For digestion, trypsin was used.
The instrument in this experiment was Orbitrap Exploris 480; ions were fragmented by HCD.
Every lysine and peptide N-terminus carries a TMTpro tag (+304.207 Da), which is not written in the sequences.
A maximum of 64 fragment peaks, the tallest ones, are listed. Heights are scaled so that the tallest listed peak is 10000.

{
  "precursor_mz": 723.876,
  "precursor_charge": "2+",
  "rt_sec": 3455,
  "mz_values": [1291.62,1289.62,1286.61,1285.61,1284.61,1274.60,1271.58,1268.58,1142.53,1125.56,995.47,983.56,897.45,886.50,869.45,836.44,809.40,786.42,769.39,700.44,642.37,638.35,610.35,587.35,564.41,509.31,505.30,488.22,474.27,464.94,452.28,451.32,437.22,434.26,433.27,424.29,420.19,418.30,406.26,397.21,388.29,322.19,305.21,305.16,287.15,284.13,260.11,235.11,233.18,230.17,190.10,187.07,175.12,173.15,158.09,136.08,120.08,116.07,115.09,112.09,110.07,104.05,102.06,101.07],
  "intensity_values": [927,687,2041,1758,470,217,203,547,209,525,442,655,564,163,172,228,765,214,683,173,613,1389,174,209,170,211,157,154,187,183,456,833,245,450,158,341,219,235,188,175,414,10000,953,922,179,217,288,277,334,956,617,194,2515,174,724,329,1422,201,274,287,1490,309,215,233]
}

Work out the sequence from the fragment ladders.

For the precursor at m/z 723.876 in charge state 2+, the neutral mass is 1445.737 Da.

y series from the C-terminal end, starting value H2O + H+ (19.018):
y1 175.12: +156.10 = R
y2 322.19: +147.07 = F
y3 437.22: +115.03 = D
y ion 809.40: +372.18 = residues left unassigned
y ion 995.47: +186.07 = perhaps W, or A + D, or E + G (order unknown)
Last y -> MH+ (whole peptide): 451.27 = F with the terminal +304.21

b series, N-terminal end first, starting from the mass of a proton (1.007):
b1 452.28: +451.27 = F with the terminal +304.21
b2 509.31: +57.03 = G
b3 638.35: +129.04 = E
b4 769.39: +131.04 = M
b5 897.45: +128.06 = Q
b7 1125.56: +228.11 = perhaps D + L/I, or E + V, or M + P (order unknown)
Gap from the last b ion to MH+ - H2O: 303.17 = perhaps F + R (order unknown)

From b 897.45, y 437.22 and the neutral mass: 113.08 = L/I

Match = FGEMQLDFR, mass (calc.) = 1445.730 Da. Note that the steps do not separate L from I.

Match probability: 0.99
Ions assigned:
y1: 175.12
y2: 322.19
y3: 437.22
y6: 809.40
y8: 995.47
b1: 452.28
b2: 509.31
b3: 638.35
b4: 769.39
b5: 897.45
b7: 1125.56
y1-NH3: 158.09
y2-NH3: 305.16
y3-NH3: 420.19
a1: 424.29
a3: 610.35
a5: 869.45
int GE: 187.07
int MQ: 260.11
int MQLD: 488.22
Q immonium: 101.07
E immonium: 102.06
M immonium: 104.05
R-NH3 immonium: 112.09
F immonium: 120.08
intact tag: 305.21